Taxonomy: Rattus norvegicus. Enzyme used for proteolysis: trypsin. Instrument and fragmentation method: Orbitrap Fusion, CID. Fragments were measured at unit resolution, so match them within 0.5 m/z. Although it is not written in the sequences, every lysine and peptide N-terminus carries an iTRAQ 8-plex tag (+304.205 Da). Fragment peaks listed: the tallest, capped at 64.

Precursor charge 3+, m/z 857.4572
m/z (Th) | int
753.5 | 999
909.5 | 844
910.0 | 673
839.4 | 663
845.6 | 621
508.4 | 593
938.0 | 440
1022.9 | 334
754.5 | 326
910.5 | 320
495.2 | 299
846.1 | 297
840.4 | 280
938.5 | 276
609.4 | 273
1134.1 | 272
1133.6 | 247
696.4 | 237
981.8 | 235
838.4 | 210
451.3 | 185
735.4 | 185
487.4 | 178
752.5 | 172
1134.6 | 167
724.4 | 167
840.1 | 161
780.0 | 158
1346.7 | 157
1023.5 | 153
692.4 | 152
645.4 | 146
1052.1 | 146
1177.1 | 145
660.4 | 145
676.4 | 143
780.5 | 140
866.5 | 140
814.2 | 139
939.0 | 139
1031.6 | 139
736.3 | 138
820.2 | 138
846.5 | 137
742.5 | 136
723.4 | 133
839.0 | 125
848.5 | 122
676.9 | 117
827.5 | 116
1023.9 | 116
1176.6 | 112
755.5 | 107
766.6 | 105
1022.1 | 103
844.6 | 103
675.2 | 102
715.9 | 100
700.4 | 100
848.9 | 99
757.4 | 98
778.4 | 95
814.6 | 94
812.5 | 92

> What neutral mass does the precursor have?
2569.350 Da. Working: subtract the proton mass 1.00728 from the m/z, then multiply by 3.

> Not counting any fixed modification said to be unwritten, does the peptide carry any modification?
Negative.

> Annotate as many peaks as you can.
451.3 = y(1), 508.4 = y(2), 609.4 = y(3), 696.4 = y(4), 753.5 = y(5), 866.5 = y(6), 660.4 = b(3), 1031.6 = b(6), 1346.7 = b(9), 724.4 = b(10)^2, 909.5 = b(13)^2, 938.0 = b(14)^2, 981.8 = b(15)^2, 735.4 = y(5)-H2O, 780.0 = b(11)-H2O^2, 1022.9 = b(16)-H2O^2, 754.5 = y(5) M+1

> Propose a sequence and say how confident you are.
NLQEEISDLTEQLGSTGK
How sure: almost certain, 99%